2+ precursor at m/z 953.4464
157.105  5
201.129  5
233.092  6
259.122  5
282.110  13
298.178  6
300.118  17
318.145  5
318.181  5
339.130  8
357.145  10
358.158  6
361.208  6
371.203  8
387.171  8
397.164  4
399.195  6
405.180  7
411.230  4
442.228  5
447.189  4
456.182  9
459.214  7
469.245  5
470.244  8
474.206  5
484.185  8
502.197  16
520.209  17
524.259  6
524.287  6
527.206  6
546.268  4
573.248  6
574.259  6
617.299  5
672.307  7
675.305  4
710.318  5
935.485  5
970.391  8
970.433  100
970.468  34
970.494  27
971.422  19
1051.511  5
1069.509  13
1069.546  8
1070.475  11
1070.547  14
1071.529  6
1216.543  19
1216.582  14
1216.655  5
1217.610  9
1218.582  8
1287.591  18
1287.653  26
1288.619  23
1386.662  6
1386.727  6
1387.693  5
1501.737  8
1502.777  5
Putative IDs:
* YGPSDVAFVPYGEYWR: 99%
Modifications: none | Molecular formula: C92H120N20O25 | Precursor error: +2.6 ppm | Bond coverage: 10 of 15 | Observed mass: 1904.878 Da | Residues whose order the peaks leave open: Y1-P3, P10-Y11, G12-E13, W15-R16
Ions assigned:
157.105  5 = y1-H2O+
201.129  5 = unknown
233.092  6 = unknown
259.122  5 = unknown
282.110  13 = internal PSD-H2O
298.178  6 = unknown
300.118  17 = internal PSD
318.145  5 = b3+
318.181  5 = internal VAF
339.130  8 = unknown
357.145  10 = internal GPSD
358.158  6 = unknown
361.208  6 = y2+
371.203  8 = unknown
387.171  8 = b4-H2O+
397.164  4 = unknown
399.195  6 = unknown
405.180  7 = b4+
411.230  4 = unknown
442.228  5 = unknown
447.189  4 = internal PYGE
456.182  9 = unknown
459.214  7 = unknown
469.245  5 = unknown
470.244  8 = unknown
474.206  5 = unknown
484.185  8 = unknown
502.197  16 = b5-H2O+
520.209  17 = b5+
524.259  6 = y3+
524.287  6 = unknown
527.206  6 = unknown
546.268  4 = unknown
573.248  6 = unknown
574.259  6 = unknown
617.299  5 = internal PSDVAF
672.307  7 = b7-H2O+
675.305  4 = unknown
710.318  5 = y5+
935.485  5 = unknown
970.391  8 = unknown
970.433  100 = y7+
970.468  34 = unknown
970.494  27 = unknown
971.422  19 = y7+ M+1
1051.511  5 = y8-H2O+
1069.509  13 = y8+
1069.546  8 = unknown
1070.475  11 = unknown
1070.547  14 = unknown
1071.529  6 = unknown
1216.543  19 = unknown
1216.582  14 = y9+
1216.655  5 = unknown
1217.610  9 = unknown
1218.582  8 = unknown
1287.591  18 = y10+
1287.653  26 = unknown
1288.619  23 = unknown
1386.662  6 = y11+
1386.727  6 = unknown
1387.693  5 = unknown
1501.737  8 = y12+
1502.777  5 = unknown

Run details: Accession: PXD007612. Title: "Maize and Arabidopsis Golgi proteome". Species in the dataset: Arabidopsis thaliana and Zea mays. The peptides come from proteins digested with trypsin. Spectra were acquired on TripleTOF 5600.